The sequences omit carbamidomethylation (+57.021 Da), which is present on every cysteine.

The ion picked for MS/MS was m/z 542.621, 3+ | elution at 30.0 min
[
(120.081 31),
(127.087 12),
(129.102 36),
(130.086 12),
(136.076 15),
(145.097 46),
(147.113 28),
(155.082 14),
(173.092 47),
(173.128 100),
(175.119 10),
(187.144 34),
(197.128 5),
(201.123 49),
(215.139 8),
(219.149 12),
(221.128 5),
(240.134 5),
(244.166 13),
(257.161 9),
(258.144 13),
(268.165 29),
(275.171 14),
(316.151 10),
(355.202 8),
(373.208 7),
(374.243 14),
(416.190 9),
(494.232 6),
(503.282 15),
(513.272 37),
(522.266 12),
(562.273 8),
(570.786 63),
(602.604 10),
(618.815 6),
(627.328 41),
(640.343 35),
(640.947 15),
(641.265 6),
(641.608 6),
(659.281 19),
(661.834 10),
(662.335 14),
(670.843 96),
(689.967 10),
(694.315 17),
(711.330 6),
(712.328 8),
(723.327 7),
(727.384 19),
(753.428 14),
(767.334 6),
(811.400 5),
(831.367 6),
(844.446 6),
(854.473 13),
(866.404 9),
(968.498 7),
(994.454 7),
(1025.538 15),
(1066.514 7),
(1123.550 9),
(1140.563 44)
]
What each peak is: {"147.113": "y1", "275.171": "y2", "374.243": "y3", "503.282": "y4", "640.343": "y5", "753.428": "y6", "854.473": "y7", "1025.538": "y9", "513.272": "y9++", "1140.563": "y10", "570.786": "y10++", "627.328": "y11++", "670.843": "y12++", "727.384": "y13++", "173.092": "b2", "373.208": "b4", "129.102": "y1-H2O", "130.086": "y1-NH3", "257.161": "y2-H2O", "258.144": "y2-NH3", "562.273": "y10-NH3++", "618.815": "y11-NH3++", "661.834": "y12-H2O++", "662.335": "y12-NH3++", "155.082": "b2-H2O", "268.165": "b3-H2O", "145.097": "a2", "173.128": "internal IS-CO", "187.144": "internal TI-CO", "197.128": "internal TI-H2O", "201.123": "internal IS", "215.139": "internal TI", "316.151": "internal SID", "494.232": "internal HEVQ"}
Candidate sequences:
#1 ATISIDGNTLHEVQK - confident, 99%
Mods: none; Calculated mass: 1624.8420 Da; Intensity explained: 75%; Cleavages seen: 12 of 14; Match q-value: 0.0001; Precursor neutral mass: 1624.841 Da

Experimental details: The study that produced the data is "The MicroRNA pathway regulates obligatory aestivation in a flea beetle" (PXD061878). The biological source of the sample is Psylliodes chrysocephalus. Experimental condition: material: whole body, adult females (pool of 4). Proteolysis: trypsin. Peptides were fragmented with HCD and the spectra were recorded on Q Exactive.